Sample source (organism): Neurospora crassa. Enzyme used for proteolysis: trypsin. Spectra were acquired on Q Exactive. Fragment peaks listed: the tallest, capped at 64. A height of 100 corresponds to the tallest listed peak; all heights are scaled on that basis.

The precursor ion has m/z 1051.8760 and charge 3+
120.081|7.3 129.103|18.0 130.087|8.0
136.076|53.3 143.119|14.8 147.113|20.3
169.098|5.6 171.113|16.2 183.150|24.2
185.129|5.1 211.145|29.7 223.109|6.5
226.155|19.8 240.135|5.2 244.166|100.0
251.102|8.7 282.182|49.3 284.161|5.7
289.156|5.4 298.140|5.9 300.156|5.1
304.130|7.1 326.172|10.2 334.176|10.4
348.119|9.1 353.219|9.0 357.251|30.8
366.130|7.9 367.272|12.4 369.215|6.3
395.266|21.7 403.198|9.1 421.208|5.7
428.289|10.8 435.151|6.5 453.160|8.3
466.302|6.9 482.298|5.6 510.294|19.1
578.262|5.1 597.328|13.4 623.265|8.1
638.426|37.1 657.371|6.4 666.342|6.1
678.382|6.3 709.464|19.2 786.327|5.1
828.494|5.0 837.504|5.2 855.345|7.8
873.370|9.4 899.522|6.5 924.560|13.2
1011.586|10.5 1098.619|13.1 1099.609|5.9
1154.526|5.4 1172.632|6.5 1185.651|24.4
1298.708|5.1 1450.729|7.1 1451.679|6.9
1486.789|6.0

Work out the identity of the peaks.
mz,ion
244.166,y2
136.076,imm(Y)
282.182,int PIA
638.426,y6
357.251,y3
211.145,int PI
1185.651,y12
183.150,int PI-28
395.266,int PIAL
147.113,y1
226.155,y2-18
709.464,y7
510.294,int PIALD
129.103,y1-18
171.113,b2
143.119,a2
597.328,int PIALDS
924.560,y9
1098.619,y11
428.289,y4
1011.586,y10
334.176,b3
873.370,b8
403.198,b4-18
348.119,int YSD-18
353.219,int APLA
251.102,int YS
453.160,int YSDS
623.265,b6
130.087,y1-17
366.130,int YSD
855.345,b8-18
1451.679,b14-18
223.109,int YS-28
369.215,int SPIA
1486.789,y15
421.208,b4
169.098,int AP
1154.526,b11
300.156,int ALD
185.129,int IA
786.327,b7

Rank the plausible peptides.
AVYSDSYSPIALDSVVSTLSSSSQAPLALPK
ID confidence: 0.99
Next best: none close

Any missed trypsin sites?
It has none.

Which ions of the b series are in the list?
b2, b3, b4, b6, b7, b8 and b11.

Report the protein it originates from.
Homoserine dehydrogenase (NCU03935, Q7RZC2), residues 48 to 78.